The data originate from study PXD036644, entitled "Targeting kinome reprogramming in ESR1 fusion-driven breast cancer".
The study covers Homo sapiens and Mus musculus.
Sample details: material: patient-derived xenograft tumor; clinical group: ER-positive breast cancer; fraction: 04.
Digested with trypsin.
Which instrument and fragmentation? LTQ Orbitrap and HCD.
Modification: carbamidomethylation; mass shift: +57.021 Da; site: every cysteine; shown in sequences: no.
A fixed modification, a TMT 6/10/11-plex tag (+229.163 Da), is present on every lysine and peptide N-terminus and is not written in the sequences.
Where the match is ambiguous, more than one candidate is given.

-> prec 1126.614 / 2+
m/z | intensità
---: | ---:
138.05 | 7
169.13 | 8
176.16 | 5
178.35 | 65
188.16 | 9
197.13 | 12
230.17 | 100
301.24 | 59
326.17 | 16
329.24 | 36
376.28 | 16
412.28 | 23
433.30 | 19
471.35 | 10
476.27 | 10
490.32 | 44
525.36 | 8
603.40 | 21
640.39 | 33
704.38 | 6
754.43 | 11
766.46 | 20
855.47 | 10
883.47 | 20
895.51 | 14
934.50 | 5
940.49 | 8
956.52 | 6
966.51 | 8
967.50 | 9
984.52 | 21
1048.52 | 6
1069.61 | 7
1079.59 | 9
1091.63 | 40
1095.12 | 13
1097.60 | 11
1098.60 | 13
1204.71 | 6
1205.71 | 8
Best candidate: VM[Oxidation]IDNETLPVEYLGGK (secure)
Elemental formula: C95[13C]8H168N20[15N]2O31S
Calculated mass: 2251.2176 Da
Backbone bonds with an ion: 11 of 15
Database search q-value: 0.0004
Species: Homo sapiens
Residues whose order the peaks leave open: I3-D4, N5-T7, P9-V10
Ion assignments: 230.17 cleaved tag; 301.24 a1; 326.17 int(PVE); 329.24 b1; 376.28 y1; 412.28 b2-CH4SO; 433.30 y2; 476.27 b2; 490.32 y3; 525.36 b3-CH4SO; 603.40 y4; 640.39 b4-CH4SO; 704.38 b4; 754.43 b5-CH4SO; 766.46 y5; 883.47 b6-CH4SO; 895.51 y6; 984.52 b7-CH4SO; 1048.52 b7; 1091.63 y8; 1097.60 b8-CH4SO; 1098.60 b8-CH4SO 13C; 1204.71 y9; 1205.71 y9 13C